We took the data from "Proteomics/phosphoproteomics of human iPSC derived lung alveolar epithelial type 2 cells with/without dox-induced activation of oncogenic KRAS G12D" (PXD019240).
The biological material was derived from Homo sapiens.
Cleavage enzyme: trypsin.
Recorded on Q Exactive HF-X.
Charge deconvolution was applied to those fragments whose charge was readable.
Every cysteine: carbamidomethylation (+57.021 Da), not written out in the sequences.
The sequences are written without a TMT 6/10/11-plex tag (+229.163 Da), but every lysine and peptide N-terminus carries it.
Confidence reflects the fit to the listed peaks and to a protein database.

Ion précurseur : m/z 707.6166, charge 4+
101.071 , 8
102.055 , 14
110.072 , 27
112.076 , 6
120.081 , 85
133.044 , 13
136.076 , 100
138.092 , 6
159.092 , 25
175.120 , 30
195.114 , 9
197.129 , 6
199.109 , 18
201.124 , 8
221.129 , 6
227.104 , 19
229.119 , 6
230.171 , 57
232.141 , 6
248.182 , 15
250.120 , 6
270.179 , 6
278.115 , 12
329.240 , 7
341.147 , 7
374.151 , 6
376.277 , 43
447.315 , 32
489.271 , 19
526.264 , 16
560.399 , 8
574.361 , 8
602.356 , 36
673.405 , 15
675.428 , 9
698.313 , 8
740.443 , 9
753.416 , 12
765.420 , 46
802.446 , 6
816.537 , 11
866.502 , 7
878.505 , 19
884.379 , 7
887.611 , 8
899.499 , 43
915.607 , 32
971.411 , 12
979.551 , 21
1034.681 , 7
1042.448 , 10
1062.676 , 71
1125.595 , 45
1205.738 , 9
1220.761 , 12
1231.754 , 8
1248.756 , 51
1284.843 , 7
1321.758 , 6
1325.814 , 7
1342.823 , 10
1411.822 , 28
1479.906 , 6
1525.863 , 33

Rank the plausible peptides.
KGTAVFWYNLFASGEGDYSTR
Posterior probability: 99%
Alternatives: -

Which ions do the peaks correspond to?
{"y1": 175.12, "y4": 526.26, "y6": 698.31, "y8": 884.38, "y9": 971.41, "y10": 1042.45, "b4": 816.54, "b5": 915.61, "b6": 1062.68, "b7": 1248.76, "b8": 1411.82, "b9": 1525.86, "y6-NH3^2": 341.15, "a5": 887.61, "a6": 1034.68, "a7": 1220.76, "internal-YN-CO": 250.12, "internal-YN": 278.12, "imm E": 102.06, "imm F": 120.08, "imm Y": 136.08, "imm W": 159.09, "tag ion": 230.17}

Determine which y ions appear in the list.
y1, y4, y6, y8, y9 and y10.

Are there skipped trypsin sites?
1 skipped, after K1.

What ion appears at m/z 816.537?
The ion at m/z 816.537 is b4, corresponding to the first 4 residues (KGTA), charge 1+.

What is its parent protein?
Prolyl 4-hydroxylase subunit alpha-1 (P4HA1, P13674), residues 479 to 499.